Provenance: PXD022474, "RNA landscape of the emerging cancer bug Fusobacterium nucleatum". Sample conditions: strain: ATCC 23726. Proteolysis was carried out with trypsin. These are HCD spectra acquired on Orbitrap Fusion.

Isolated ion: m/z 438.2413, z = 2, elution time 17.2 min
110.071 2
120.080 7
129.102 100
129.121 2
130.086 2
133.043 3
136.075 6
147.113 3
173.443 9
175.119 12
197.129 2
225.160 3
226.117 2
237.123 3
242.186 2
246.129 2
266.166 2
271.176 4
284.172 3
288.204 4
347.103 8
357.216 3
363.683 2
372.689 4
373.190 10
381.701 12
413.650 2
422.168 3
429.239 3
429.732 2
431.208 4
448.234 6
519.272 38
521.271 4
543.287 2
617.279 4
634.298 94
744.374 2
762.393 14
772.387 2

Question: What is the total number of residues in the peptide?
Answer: It has 7 residues.

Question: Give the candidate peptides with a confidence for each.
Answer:
#1 LKDAC[Carbamidomethyl]LR 99%

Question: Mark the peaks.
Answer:
634.298 y5
519.272 y4
762.393 y6
175.119 y1
381.701 y6^2
373.190 y6-17^2
347.103 int. DAC[Carbamidomethyl]
448.234 y3
431.208 y3-17
288.204 y2
271.176 y2-17
429.239 prec-18^2
133.043 imm. C(cam)
357.216 b3
225.160 b2-17
242.186 b2
429.732 prec-17^2

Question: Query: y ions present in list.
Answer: y1, y2, y3, y4, y5 and y6.

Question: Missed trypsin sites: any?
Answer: 1 missed: after K2.

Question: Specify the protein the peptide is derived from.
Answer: Glycosyltransferase, group 1 family protein (HMPREF0397_1952, D5RFG7), residues 354 to 360.